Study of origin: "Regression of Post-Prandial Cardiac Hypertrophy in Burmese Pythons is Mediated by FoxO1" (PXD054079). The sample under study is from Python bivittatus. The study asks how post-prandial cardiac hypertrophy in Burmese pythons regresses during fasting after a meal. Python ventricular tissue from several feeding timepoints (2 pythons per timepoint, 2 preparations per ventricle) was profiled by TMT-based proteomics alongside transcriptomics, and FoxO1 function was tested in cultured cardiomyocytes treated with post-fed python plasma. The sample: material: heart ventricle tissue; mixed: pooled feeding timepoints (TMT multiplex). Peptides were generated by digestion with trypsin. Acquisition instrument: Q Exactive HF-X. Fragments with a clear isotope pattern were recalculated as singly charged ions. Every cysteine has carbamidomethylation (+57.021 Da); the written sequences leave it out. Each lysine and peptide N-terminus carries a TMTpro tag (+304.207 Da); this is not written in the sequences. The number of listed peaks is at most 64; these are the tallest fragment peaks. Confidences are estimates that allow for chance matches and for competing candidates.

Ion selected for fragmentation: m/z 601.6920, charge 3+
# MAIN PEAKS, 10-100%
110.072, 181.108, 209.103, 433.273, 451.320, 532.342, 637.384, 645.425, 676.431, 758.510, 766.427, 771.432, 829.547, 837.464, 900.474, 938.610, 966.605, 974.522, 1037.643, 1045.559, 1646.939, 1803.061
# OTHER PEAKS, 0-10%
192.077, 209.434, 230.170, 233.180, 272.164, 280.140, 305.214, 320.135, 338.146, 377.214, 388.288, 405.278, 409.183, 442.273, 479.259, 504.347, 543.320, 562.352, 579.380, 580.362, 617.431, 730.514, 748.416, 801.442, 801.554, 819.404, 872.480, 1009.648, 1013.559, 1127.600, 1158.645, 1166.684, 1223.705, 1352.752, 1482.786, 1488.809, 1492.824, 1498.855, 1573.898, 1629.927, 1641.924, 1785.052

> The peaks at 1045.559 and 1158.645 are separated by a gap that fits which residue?
gap=113.086; residue=leucine or isoleucine (L/I); residue mass=113.084

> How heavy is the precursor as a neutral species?
1802.054 Da, i.e. (m/z − 1.00728) × 3.

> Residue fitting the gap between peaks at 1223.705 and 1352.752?
The gap comes to 129.047. The residue that fits is glutamate (E), residue mass 129.043.

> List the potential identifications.
1) QVLIAHAEGEK: 0.99

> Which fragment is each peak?
110.072,imm. H
645.425,b3
829.547,b5
758.510,b4
532.342,b2
837.464,y5
766.427,y4
637.384,y3
451.320,y1
974.522,y6
433.273,b1
209.103,internal AH
966.605,b6
1045.559,y7
181.108,internal AH-CO
938.610,a6
1803.061,precursor
1037.643,b7
748.416,y4-H2O
305.214,tag ion
1166.684,b8
580.362,y2
320.135,internal HAE-H2O
280.140,internal AHA
730.514,a4
504.347,a2
1158.645,y8
617.431,a3
562.352,y2-H2O
338.146,internal HAE
405.278,a1
1223.705,b9
801.554,a5
1352.752,b10
1009.648,a7
409.183,internal AHAE

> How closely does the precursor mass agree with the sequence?
Theoretical m/z = 601.6922, thus error = -0.3 ppm.

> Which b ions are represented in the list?
b1, b2, b3, b4, b5, b6, b7, b8, b9 and b10.

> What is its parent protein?
Flotillin (FLOT2, A0A9F2WM40), residues 296 to 306.

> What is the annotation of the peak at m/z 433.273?
Peak at m/z 433.273, assigned b1: the first residue (Q), charge 1+.